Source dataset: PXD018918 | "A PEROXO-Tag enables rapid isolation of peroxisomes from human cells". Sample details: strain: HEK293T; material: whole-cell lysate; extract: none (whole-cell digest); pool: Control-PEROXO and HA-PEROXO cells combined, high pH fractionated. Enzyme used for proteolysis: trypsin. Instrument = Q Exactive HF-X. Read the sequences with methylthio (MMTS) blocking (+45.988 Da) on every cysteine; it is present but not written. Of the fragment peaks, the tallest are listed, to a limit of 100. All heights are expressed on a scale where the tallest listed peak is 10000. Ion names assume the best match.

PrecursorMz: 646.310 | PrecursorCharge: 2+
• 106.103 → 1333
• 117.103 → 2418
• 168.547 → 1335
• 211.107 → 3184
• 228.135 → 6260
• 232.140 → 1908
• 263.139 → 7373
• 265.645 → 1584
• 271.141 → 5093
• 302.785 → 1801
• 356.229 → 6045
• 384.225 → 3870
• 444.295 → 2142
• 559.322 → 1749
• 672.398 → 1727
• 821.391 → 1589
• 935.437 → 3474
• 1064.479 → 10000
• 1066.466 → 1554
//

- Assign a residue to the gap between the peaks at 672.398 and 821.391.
  The gap amounts to 148.993; the matching residue is cysteine (C) with methylthio (MMTS) blocking at residue mass 148.997.

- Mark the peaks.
  y(2) (232.140), y(4) (444.295), y(5) (559.322), y(6) (672.398), y(7) (821.391), y(8) (935.437), y(9) (1064.479), b(2) (228.135), b(2)-NH3 (211.107)

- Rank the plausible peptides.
    VQENCIDLVGR, 0.99

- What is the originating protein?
  Splicing factor 3B subunit 1 (SF3B1, O75533), residues 1031 to 1041.

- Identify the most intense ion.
  m/z 1064.479 corresponds to y(9), i.e. the last 9 residues (ENCIDLVGR), charge 1+.

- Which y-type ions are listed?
  y2, y4, y5, y6, y7, y8 and y9.